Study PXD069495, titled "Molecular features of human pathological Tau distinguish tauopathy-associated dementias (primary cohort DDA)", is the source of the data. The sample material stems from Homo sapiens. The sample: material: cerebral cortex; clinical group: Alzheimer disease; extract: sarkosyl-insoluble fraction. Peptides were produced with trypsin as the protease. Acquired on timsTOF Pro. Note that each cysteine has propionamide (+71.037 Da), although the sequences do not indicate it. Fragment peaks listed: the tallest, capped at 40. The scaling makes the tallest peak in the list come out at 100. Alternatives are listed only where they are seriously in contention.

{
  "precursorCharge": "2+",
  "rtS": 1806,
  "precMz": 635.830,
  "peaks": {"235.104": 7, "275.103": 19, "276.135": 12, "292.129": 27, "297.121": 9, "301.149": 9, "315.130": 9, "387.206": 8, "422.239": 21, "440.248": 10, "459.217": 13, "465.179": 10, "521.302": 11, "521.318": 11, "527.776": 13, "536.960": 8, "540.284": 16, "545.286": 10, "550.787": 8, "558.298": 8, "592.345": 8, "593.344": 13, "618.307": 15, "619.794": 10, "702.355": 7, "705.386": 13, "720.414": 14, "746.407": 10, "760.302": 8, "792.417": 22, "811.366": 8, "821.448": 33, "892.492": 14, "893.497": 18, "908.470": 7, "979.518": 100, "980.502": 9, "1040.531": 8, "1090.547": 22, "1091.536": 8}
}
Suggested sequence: YQSATQAVFQK [99%]
PTMs: none; Formula: C57H87N15O18; Theoretical neutral mass: 1269.6354 Da; Matched intensity: 51%; Bonds covered: 7 of 10; Termini: one end was not made by the enzyme
Identified fragments:
ion	m/z
b2-NH3	275.103
int(FQ)	276.135
b2	292.129
int(ATQ)	301.149
y3	422.239
y4	521.302
y10-H2O^2	545.286
y5	592.345
y6	720.414
y7	821.448
y8	892.492
y9	979.518
y10-NH3	1090.547